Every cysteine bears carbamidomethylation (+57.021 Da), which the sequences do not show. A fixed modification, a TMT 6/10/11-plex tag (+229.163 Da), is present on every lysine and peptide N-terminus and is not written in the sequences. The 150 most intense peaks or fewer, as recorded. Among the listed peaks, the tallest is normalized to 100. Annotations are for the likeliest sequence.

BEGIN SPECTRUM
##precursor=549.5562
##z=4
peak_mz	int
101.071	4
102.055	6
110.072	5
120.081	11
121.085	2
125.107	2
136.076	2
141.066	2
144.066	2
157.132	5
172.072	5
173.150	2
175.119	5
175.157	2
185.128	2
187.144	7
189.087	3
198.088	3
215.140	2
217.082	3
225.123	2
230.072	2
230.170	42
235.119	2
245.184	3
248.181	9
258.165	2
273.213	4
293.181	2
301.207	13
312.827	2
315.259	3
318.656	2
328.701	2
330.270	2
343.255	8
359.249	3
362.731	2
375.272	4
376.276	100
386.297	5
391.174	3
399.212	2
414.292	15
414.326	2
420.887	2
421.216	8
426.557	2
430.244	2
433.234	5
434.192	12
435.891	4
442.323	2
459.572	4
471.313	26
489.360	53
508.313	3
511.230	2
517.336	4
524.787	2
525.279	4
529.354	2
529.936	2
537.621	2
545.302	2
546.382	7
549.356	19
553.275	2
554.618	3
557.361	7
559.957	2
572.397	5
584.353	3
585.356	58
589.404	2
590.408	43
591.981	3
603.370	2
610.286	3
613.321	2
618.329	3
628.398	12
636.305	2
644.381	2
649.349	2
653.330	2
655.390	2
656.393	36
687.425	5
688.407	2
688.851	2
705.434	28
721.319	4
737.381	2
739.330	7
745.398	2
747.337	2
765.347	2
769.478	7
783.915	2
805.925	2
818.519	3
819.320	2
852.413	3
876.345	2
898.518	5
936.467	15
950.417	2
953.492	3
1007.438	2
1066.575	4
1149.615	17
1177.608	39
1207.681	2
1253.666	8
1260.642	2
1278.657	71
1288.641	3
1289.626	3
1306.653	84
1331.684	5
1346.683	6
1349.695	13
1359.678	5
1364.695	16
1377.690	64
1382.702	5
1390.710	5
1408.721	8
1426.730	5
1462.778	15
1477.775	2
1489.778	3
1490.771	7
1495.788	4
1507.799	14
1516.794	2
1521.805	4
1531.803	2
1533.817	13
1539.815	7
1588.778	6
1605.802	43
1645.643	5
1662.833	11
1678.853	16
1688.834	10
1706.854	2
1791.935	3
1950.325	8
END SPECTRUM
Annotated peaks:
m/z 376.276: y1
m/z 489.360: y2
m/z 245.184: y2 2+
m/z 590.408: y3
m/z 705.434: y4
m/z 818.519: y5
m/z 1426.730: y10
m/z 1539.815: y11
m/z 805.925: y12 2+
m/z 301.207: b1
m/z 414.292: b2
m/z 471.313: b3
m/z 585.356: b4
m/z 656.393: b5
m/z 769.478: b6
m/z 936.467: b7
m/z 1177.608: b9
m/z 1306.653: b10
m/z 1377.690: b11
m/z 1490.771: b12
m/z 1605.802: b13
m/z 1706.854: b14
m/z 359.249: y1-NH3
m/z 572.397: y3-H2O
m/z 687.425: y4-H2O
m/z 688.407: y4-NH3
m/z 1408.721: y10-H2O
m/z 1521.805: y11-H2O
m/z 1288.641: b10-H2O
m/z 1289.626: b10-NH3
m/z 1359.678: b11-H2O
m/z 1588.778: b13-NH3
m/z 1688.834: b14-H2O
m/z 273.213: a1
m/z 386.297: a2
m/z 557.361: a4
m/z 628.398: a5
m/z 1149.615: a9
m/z 1278.657: a10
m/z 1349.695: a11
m/z 1462.778: a12
m/z 1678.853: a14
m/z 545.302: precursor-NH3 4+
m/z 172.072: internal GN
m/z 185.128: internal AL
m/z 187.144: internal TL-CO
m/z 189.087: internal DT-CO
m/z 215.140: internal TL
m/z 217.082: internal DT
m/z 101.071: immonium Q
m/z 102.055: immonium E
m/z 230.170: whole tag
Proposed sequence: AIGNALELQEAIDTLK and a calcium ion in place of two protons (+37.947 Da), position not fixed by the fragments [90%]
Protein match: Pyrimidine-nucleoside phosphorylase (pdp, Q99SC3)
Location: 246-261
Observed mass: 2194.196 Da

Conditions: The sample was obtained from Staphylococcus aureus. Sample details: tmt mix: ticagrelor doses and temperatures (2D thermal proteome profiling). Proteins were proteolysed with trypsin. Instrument | Q Exactive.